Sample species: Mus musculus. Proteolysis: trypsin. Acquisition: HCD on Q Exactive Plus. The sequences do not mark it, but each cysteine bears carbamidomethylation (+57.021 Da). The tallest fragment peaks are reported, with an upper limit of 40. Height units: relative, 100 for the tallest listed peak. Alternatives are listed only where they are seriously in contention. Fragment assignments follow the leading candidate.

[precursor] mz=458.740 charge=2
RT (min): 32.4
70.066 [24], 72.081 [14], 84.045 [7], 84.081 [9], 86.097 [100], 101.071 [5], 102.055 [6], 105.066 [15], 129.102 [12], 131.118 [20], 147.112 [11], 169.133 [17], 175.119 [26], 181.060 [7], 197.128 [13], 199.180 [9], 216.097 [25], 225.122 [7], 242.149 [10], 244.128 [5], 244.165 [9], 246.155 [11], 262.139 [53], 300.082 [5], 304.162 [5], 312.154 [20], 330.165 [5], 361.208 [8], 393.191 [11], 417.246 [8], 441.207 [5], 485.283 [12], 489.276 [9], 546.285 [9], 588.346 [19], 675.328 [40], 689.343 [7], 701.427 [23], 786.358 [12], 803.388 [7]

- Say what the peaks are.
  y1: 175.119
y2: 304.162
y3: 417.246
y4: 546.285
y5: 675.328
y6: 803.388
b2: 242.149
y6-NH3: 786.358
y6-H2O++: 393.191
b2-NH3: 225.122
E-H2O immonium: 84.045
L/I immonium: 86.097
Q immonium: 101.071
E immonium: 102.055

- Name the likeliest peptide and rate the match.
  LQEELER (0.99)

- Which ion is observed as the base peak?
  At m/z 86.097: L/I immonium, corresponding to the immonium ion of leucine or isoleucine.

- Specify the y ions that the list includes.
  y1, y2, y3, y4, y5 and y6.